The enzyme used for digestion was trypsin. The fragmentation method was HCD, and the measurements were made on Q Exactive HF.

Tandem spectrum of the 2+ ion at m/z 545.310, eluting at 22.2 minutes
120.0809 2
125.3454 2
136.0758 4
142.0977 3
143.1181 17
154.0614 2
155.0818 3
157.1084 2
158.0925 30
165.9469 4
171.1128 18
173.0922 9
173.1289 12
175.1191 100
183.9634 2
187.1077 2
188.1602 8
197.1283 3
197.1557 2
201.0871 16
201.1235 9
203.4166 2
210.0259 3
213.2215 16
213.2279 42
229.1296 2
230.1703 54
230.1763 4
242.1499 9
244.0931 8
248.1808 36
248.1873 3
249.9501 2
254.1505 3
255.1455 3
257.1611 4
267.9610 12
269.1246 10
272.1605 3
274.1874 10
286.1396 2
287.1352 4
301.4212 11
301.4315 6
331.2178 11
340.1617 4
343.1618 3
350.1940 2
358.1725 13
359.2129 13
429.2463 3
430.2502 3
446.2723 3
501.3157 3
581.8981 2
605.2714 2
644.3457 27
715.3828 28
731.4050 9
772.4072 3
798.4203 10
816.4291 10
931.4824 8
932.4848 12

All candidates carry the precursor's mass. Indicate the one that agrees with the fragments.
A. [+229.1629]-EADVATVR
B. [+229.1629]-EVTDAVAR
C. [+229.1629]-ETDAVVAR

Select A ([+229.1629]-EADVATVR).

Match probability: 0.98
Ions assigned:
mz,ion
157.1084,y1-H2O
158.0925,y1-NH3
175.1191,y1
230.1703,whole tag
254.1505,int VAT-H2O
257.1611,y2-NH3
272.1605,int VAT
274.1874,y2
286.1396,int ADV
331.2178,a1
359.2129,b1
429.2463,y4-NH3
430.2502,b2
446.2723,y4
644.3457,b4
715.3828,b5
731.4050,y7
798.4203,b6-H2O
816.4291,b6